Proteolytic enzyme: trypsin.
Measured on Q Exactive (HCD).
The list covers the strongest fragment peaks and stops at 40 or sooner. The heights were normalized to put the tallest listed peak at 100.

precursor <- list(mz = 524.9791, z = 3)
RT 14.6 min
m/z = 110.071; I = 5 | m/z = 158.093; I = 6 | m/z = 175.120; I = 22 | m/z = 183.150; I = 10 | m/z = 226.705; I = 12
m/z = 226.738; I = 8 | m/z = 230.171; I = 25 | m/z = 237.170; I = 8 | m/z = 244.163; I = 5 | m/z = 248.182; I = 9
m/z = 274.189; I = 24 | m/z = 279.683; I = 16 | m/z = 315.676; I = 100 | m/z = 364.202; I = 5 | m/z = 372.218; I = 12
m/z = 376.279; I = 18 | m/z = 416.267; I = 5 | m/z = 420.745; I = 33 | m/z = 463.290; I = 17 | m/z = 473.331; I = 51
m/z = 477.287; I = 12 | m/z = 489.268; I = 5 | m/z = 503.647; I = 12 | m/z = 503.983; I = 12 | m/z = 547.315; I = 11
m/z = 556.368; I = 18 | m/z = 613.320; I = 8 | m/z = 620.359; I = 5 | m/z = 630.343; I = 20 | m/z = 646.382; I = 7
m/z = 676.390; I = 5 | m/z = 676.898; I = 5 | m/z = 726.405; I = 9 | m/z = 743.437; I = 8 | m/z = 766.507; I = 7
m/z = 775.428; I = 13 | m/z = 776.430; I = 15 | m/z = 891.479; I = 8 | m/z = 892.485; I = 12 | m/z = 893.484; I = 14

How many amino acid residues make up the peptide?
Number of residues: 9.

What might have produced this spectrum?
[+229.1629]-REDIPIM[+15.9949]PK[+229.1629] (confidence 90%)

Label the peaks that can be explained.
y1 = 376.279, y2 = 473.331, y2²⁺ = 237.170, b3 = 630.343, b3²⁺ = 315.676, b4²⁺ = 372.218, b5²⁺ = 420.745, b6²⁺ = 477.287, y3-CH4SO = 556.368, y5-CH4SO = 766.507, b3-NH3 = 613.320, b4-NH3 = 726.405, p-CH4SO³⁺ = 503.647, intact tag = 230.171, p-CH4SO³⁺+i = 503.983

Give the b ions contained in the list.
b3, b4, b5 and b6.